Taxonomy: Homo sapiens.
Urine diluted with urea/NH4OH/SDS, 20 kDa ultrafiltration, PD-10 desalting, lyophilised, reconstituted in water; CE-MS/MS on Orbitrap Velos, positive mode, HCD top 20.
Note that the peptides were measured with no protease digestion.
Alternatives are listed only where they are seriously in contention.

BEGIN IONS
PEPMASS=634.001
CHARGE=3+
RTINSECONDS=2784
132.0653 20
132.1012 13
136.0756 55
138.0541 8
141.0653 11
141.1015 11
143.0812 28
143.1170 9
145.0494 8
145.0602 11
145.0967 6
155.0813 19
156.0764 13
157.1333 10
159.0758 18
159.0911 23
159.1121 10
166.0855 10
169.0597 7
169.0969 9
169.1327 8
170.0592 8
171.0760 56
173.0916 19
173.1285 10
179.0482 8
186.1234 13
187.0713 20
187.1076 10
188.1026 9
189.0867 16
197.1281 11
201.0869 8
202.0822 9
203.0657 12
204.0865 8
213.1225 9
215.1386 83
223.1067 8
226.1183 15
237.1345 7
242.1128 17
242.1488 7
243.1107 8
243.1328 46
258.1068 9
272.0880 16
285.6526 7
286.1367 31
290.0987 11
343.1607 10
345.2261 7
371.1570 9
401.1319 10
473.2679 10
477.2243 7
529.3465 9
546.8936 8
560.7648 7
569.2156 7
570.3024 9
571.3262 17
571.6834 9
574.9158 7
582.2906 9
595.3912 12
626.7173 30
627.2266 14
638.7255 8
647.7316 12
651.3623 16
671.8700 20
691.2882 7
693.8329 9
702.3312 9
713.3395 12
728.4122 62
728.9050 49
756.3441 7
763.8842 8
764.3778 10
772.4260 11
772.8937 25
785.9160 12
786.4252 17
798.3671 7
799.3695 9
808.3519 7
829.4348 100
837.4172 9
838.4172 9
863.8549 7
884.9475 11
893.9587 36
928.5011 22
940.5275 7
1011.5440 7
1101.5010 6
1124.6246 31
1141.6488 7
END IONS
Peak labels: 829.4348: y14++ | 215.1386: a2 | 728.4122: y12++ | 243.1328: b2 | 893.9587: y15++ | 1124.6246: y9-NH3 | 928.5011: y7-NH3 | 571.3262: y9++ | 272.0880: SDS-H2O internal | 132.1012: y1 | 785.9160: y13++ | 884.9475: b15++ | 290.0987: SDS internal | 473.2679: y7++ | 1141.6488: y9
Hits: {"IESDSVQPVPRFRQEL": 0.90}
Elemental formula: C83H134N24O27
Calculated mass: 1898.9850 Da
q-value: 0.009
From protein: Beta-Ala-His dipeptidase (CNDP1, Q96KN2)
Residues: 59-74
Observed mass: 1898.981 Da